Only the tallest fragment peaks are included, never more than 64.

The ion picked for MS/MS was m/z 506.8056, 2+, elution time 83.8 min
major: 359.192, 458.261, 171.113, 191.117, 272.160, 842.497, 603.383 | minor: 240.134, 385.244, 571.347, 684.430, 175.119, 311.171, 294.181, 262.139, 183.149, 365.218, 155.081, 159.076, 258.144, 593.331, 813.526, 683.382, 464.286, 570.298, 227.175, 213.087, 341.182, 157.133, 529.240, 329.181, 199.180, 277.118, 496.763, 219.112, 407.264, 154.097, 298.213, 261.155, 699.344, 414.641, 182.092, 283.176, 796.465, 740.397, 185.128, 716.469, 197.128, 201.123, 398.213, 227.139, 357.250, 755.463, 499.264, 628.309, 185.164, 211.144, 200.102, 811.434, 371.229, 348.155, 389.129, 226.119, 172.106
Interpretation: GISALIVPDK [very high]
PTMs: none
Chemical formula: C46H81N11O14
Precursor mass error: +0.2 ppm
Intensity explained: 58%
Bonds covered: 7 of 9
Source protein: ATP-dependent RNA helicase, DEAD/DEAH box family (SPO3833, Q5LLT8)
Protein positions: 336-345
Organism: Ruegeria pomeroyi
Assignments: 262.14: y2, 359.19: y3, 458.26: y4, 571.35: y5, 684.43: y6, 755.46: y7, 842.50: y8, 171.11: b2, 258.14: b3, 329.18: b4, 341.18: y3-H2O, 240.13: b3-H2O, 311.17: b4-H2O, 157.13: int AL-CO, 159.08: int SA, 185.13: int AL, 197.13: int VP, 199.18: int LI-CO, 201.12: int IS, 213.09: int PD, 227.18: int LI, 272.16: int ISA, 298.21: int ALI, 385.24: int ISAL

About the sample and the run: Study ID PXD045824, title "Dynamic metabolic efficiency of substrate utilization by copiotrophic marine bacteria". The study covers Alteromonas macleodii and Ruegeria pomeroyi DSS-3. Peptides were produced with trypsin as the protease. Note that the instrument was Orbitrap Fusion.